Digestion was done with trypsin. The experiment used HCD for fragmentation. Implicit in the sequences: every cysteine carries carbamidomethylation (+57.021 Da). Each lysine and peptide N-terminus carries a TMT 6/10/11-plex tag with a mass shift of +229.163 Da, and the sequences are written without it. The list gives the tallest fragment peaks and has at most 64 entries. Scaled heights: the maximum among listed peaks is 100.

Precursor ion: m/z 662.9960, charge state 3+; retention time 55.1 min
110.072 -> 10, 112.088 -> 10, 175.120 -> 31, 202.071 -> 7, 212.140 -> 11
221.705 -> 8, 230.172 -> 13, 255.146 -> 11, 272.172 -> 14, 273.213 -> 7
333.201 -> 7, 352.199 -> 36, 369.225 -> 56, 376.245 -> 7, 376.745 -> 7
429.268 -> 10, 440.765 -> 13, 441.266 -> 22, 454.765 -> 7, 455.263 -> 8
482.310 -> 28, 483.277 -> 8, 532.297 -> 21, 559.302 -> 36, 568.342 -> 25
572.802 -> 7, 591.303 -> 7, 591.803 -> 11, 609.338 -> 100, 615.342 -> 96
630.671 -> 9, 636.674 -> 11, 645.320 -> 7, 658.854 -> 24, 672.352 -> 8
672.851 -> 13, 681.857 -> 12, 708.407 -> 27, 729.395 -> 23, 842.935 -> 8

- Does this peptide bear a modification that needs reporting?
  Modified: yes (oxidation on M8 and phosphorylation on S9).

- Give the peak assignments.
  y1 +R: 175.120
y2 +P: 272.172
y3 +P: 369.225
y4 +L: 482.310
y6 +PE: 708.407
b2 +AQ: 429.268
b6++: 454.765
b7++ +G: 483.277
y2-NH3: 255.146
y3-NH3: 352.199
b3-NH3: 568.342
b4-NH3++: 333.201
b9-H3PO4++: 591.303
a1: 273.213
imm R-NH3: 112.088
whole tag: 230.172
b6++ isotope: 455.263
b9-H3PO4++ isotope: 591.803

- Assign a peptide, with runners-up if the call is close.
  AQRPPEGM[Oxidation]S[Phospho]PELPPR (prob. 0.99)

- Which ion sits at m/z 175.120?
  m/z 175.120 is identified as y1, representing the last residue (R), charge 1+.

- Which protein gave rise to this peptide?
  Serine/threonine-protein kinase LMTK3 (Lmtk3, Q5XJV6), residues 224 to 238.

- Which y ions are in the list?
  y1, y2, y3, y4 and y6.

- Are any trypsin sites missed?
  No missed sites.